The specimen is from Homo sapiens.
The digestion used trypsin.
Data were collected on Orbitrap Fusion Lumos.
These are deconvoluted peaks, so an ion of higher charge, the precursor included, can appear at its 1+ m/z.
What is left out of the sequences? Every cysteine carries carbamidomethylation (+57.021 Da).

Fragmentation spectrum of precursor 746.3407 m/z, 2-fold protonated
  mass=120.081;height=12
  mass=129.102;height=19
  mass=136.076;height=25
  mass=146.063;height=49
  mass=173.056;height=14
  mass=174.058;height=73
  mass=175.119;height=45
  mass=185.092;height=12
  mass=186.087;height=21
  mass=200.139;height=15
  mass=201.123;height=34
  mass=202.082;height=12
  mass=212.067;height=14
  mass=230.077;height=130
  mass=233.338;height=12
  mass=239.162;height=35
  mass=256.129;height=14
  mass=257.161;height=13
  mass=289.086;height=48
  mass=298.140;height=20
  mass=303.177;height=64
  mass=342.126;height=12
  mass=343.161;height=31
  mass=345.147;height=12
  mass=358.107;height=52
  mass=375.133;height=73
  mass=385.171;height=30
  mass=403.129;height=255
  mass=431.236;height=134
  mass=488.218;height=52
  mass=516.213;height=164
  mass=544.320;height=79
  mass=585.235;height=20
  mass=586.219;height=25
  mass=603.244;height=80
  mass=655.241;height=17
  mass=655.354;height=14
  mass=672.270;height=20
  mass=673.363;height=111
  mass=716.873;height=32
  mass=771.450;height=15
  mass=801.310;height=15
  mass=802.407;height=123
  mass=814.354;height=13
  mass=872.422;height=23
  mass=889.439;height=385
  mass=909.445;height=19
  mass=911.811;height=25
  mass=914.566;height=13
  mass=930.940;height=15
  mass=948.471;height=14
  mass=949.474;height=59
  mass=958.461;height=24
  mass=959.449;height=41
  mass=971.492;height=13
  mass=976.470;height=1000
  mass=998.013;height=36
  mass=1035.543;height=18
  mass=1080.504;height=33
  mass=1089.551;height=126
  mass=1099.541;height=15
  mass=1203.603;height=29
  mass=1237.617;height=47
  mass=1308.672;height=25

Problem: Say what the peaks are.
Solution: 146.063 -> a1 | 174.058 -> b1 | 175.119 -> y1 | 201.123 -> internal LS | 202.082 -> internal DN-CO | 230.077 -> internal DN | 289.086 -> b2 | 303.177 -> y2 | 343.161 -> internal DNL | 375.133 -> a3 | 403.129 -> b3 | 431.236 -> y3 | 488.218 -> a4 | 516.213 -> b4 | 544.320 -> y4 | 585.235 -> b5-H2O | 586.219 -> b5-NH3 | 603.244 -> b5 | 655.354 -> y5-H2O | 672.270 -> b6-H2O | 673.363 -> y5 | 801.310 -> b7-H2O | 802.407 -> y6 | 889.439 -> y7 | 958.461 -> y8-H2O | 959.449 -> y8-NH3 | 976.470 -> y8 | 1089.551 -> y9 | 1203.603 -> y10

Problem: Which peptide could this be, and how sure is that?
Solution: (ac)-MDNLSSEEIQQR
ID confidence: confident, 99%

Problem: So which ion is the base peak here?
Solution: You are looking at y8 at m/z 976.470, which corresponds to the last 8 residues (SSEEIQQR), charge 1+.

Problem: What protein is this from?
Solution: Synaptosomal-associated protein 23 (SNAP23, O00161), residues 1 to 12.

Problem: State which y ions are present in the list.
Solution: y1, y2, y3, y4, y5, y6, y7, y8, y9 and y10.

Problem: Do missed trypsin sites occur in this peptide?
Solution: Missed sites: 0.